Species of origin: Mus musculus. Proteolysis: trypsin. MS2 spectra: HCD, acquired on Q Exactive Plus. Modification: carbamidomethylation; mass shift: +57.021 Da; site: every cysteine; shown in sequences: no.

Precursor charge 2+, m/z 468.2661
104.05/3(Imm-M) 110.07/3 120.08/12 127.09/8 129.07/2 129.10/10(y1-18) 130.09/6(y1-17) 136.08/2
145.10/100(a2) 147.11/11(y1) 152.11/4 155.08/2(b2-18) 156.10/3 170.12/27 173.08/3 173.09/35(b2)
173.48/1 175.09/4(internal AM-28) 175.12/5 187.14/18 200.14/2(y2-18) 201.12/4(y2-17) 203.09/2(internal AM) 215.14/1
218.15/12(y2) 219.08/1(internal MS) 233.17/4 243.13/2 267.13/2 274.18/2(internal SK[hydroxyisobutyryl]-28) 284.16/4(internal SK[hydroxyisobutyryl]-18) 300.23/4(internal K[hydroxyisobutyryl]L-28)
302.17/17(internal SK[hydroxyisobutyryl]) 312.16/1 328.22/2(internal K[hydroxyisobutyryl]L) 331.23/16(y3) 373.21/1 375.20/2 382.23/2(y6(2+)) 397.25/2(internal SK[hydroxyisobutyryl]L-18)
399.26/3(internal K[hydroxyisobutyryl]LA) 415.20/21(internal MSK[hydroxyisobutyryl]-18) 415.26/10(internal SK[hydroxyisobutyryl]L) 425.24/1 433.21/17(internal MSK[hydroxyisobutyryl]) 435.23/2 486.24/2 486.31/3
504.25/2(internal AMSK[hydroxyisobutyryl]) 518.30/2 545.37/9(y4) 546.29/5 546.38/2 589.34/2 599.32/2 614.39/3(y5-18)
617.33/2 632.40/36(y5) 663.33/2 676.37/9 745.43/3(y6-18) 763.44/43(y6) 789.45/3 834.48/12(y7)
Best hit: TAMSK[hydroxyisobutyryl]LAK
Estimated probability: 0.90
Formula: C40H74N10O13S; Intensity explained: 74%; Bond coverage: 7 of 7; Taxon: Mus musculus